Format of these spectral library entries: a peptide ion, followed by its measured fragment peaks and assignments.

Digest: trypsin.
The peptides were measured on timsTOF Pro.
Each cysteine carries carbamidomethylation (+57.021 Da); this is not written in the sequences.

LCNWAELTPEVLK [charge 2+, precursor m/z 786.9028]
1) (244.087 120)
2) (274.119 312) b2
3) (285.102 142)
4) (300.147 118)
5) (326.165 171) internal-PEV
6) (360.264 143)
7) (388.162 327) b3
8) (396.229 118)
9) (407.588 121)
10) (421.199 112)
11) (435.135 140)
12) (440.209 163)
13) (440.251 115)
14) (451.196 134)
15) (451.640 168)
16) (546.251 199)
17) (572.262 149)
18) (574.241 143) b4
19) (585.354 717) y5
20) (588.906 120)
21) (600.252 209)
22) (627.354 117)
23) (645.211 117)
24) (645.277 446) b5
25) (645.855 125)
26) (646.638 117)
27) (653.527 120)
28) (666.873 118)
29) (673.823 148)
30) (681.389 205)
31) (686.405 337) y6
32) (701.892 303)
33) (702.401 383)
34) (703.383 205)
35) (721.844 225) y12-NH3^2+
36) (722.862 142)
37) (722.888 114)
38) (728.668 148)
39) (734.895 127)
40) (774.319 289) b6
41) (777.875 163)
42) (777.897 163) precursor-H2O^2+
43) (778.890 137)
44) (779.903 175)
45) (780.404 399)
46) (788.909 339)
47) (799.484 507) y7
48) (844.223 152)
49) (867.455 139)
50) (871.376 134)
51) (928.524 909) y8
52) (929.113 136)
53) (930.543 109)
54) (954.404 198)
55) (979.530 124)
56) (980.538 223)
57) (999.562 999) y9
58) (1017.560 127)
59) (1023.471 137)
60) (1047.504 136)
61) (1185.641 166) y10
62) (1186.608 123)
63) (1299.729 130)
64) (1375.677 126)
Assignment confidence: 99%